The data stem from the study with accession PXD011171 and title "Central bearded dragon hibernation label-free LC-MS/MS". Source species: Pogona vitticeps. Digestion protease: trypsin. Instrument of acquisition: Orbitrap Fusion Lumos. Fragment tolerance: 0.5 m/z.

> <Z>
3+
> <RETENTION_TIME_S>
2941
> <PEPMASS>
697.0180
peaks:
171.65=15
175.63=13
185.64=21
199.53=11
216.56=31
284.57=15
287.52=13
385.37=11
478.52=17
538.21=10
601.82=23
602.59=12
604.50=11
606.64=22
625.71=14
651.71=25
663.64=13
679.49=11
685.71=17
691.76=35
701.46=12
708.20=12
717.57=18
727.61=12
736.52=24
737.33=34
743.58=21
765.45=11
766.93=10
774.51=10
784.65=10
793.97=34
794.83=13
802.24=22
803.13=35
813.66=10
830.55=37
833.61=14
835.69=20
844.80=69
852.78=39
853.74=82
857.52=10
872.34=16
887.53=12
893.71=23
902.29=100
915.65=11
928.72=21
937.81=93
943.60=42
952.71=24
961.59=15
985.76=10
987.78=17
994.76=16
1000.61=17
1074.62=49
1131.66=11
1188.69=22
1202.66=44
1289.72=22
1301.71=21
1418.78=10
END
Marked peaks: 478.52 is y4 | 538.21 is y9 2+ or b15 3+ | 601.82 is y10 2+ or y16 3+ | 606.64 is y5 | 625.71 is y17 3+ | 651.71 is y11 2+ | 663.64 is y18 3+ | 708.20 is y12 2+ | 736.52 is y13 2+ | 743.58 is y6 | 793.97 is y14 2+ | 830.55 is y7 | 835.69 is y15-H2O 2+ | 844.80 is y15 2+ | 887.53 is b9 | 902.29 is y16 2+ | 928.72 is y17-H2O 2+ | 937.81 is y17 2+ | 943.60 is y8 | 985.76 is y18-H2O 2+ | 994.76 is y18 2+ | 1074.62 is y9 | 1202.66 is y10 | 1301.71 is y11
Peptide matches: {"TNADTDGLVKMLSHKSTDR": "confident"}
Modified residues: none
Theoretical neutral mass: 2088.0270 Da
Precursor mass error: +2.5 ppm
Explained intensity: 50%
Taxon: Pogona vitticeps
Order not fixed by the main ion series: S16-R19